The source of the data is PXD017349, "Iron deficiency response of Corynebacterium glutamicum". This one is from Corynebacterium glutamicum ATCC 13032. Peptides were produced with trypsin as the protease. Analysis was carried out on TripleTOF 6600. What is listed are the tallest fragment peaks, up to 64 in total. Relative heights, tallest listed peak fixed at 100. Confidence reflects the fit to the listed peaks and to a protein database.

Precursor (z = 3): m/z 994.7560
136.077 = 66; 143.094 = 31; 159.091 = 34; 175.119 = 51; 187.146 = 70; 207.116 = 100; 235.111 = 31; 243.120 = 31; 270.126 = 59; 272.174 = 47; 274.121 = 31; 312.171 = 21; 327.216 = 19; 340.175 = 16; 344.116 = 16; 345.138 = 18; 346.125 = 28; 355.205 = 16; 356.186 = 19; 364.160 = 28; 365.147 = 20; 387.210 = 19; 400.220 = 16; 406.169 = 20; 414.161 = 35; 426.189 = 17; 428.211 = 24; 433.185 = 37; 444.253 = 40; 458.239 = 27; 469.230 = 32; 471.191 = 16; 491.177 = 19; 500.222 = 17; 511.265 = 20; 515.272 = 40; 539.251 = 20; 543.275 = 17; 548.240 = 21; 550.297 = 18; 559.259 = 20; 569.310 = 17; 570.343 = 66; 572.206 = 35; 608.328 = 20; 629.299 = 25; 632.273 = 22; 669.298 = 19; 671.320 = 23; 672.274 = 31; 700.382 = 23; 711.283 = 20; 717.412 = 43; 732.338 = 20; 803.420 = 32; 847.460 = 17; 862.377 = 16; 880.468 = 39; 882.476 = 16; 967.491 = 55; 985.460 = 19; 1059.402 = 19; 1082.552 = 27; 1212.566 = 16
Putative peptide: AYELMADTADWADDDSMNSYFLANPR, probability 90%
Modified residues: none | Chemical formula: C129H184N32O46S2 | Calculated mass: 2981.2484 Da | Error: -0.7 ppm | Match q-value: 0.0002 | Species: Corynebacterium glutamicum
Labelled peaks: 136.077 is Y immonium; 159.091 is W immonium; 175.119 is y1; 207.116 is a2; 235.111 is b2; 272.174 is y2; 365.147 is NSY internal; 570.343 is y5; 700.382 is y6-NH3; 717.412 is y6; 880.468 is y7; 967.491 is y8; 1212.566 is y10